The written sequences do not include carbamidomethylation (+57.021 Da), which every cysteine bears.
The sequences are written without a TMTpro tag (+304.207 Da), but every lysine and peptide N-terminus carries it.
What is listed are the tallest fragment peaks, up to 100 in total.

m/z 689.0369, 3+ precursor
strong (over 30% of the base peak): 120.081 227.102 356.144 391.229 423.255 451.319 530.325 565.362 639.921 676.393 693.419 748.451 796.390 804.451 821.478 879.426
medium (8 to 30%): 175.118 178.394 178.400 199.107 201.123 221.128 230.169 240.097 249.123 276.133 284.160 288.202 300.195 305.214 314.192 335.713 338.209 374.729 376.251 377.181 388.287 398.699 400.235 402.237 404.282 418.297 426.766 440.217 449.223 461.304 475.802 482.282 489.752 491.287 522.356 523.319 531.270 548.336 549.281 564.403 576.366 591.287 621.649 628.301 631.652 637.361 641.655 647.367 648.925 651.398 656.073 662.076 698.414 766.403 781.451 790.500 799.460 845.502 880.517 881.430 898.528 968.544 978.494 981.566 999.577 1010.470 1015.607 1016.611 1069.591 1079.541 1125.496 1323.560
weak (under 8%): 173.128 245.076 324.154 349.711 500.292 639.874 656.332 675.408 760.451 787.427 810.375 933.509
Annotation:
- y1 +K, 451.319
- y2 +N, 565.362
- y3 +Q, 693.419
- y4 +Q, 821.478
- y5 +F, 968.544
- y6 +T, 1069.591
- b1 +V, 404.282
- b2 +G, 461.304
- b3 +S[+79.9663], 628.301
- b5 +PA, 796.390
- y2-NH3, 548.336
- y3-H2O, 675.408
- y3-NH3, 676.393
- y4-NH3, 804.451
- b3-H3PO4, 530.325
- b5-H3PO4, 698.414
- b6-H3PO4, 799.460
- b6-H2O, 879.426
- b7-H3PO4, 898.528
- b7-H2O, 978.494
- b8-H3PO4, 999.577
- b8-H2O, 1079.541
- internal TFQ, 377.181
- imm. F, 120.081
- cleaved tag, 305.214
Possible identities:
* VGS[+79.9663]PATVTFQQNK	0.99
Modified residues: phosphorylation on S3
Molecular formula: C76[13C]14H148N19[15N]4O29P
Share of listed intensity explained: 39%
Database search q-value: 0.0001
Organism: Homo sapiens
Neutral mass: 2064.089 Da

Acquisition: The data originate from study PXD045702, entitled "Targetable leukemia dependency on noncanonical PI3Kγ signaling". Origin (species): Homo sapiens. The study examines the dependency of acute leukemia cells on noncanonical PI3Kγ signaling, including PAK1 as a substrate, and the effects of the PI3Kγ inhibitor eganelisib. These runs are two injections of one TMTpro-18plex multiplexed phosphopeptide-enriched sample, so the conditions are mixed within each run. enzyme=trypsin. The instrument in this experiment was Orbitrap Fusion Lumos; ions were fragmented by HCD.